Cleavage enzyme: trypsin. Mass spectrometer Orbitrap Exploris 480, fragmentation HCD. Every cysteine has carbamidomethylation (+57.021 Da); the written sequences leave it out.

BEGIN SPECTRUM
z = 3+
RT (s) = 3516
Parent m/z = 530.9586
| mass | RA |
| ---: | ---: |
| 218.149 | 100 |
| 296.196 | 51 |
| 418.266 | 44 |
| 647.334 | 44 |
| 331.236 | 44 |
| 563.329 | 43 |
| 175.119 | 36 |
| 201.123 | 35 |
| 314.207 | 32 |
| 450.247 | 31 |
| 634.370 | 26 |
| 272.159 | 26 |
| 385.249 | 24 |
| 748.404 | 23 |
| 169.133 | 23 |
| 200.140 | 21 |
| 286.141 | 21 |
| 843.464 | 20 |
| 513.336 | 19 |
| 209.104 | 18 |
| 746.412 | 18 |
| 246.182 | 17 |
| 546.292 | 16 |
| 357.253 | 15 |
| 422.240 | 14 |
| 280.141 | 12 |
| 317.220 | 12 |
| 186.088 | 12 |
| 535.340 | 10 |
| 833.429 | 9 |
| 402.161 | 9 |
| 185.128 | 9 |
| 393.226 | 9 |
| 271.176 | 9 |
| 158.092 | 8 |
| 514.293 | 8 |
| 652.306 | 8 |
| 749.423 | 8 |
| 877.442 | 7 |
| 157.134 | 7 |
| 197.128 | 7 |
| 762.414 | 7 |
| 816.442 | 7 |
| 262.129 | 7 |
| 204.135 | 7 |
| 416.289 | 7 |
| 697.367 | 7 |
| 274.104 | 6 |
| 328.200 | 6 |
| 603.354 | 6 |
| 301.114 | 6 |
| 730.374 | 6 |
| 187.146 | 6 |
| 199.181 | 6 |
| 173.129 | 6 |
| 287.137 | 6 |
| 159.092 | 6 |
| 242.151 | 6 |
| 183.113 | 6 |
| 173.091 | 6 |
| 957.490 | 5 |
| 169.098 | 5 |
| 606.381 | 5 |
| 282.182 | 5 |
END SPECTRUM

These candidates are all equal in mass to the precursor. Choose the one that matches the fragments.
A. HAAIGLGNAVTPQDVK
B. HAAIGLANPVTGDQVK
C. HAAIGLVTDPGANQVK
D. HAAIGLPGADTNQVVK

Pick B, HAAIGLANPVTGDQVK. Matching b and y ions: 6 for A, 14 for B, 6 for C and 7 for D.

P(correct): 99%
Assignments: b(2) (209.104), AIG internal (242.151), y(2) (246.182), b(3)-H2O (262.129), TGD internal (274.104), b(3) (280.141), GDQ internal (301.114), b(4) (393.226), TGDQ internal (402.161), y(8)^2 (422.240), b(5) (450.247), b(11)-H2O^2 (514.293), a(6) (535.340), y(5) (546.292), b(6) (563.329), b(7) (634.370), y(6) (647.334), y(7) (746.412), b(8) (748.404), y(8) (843.464), y(9) (957.490)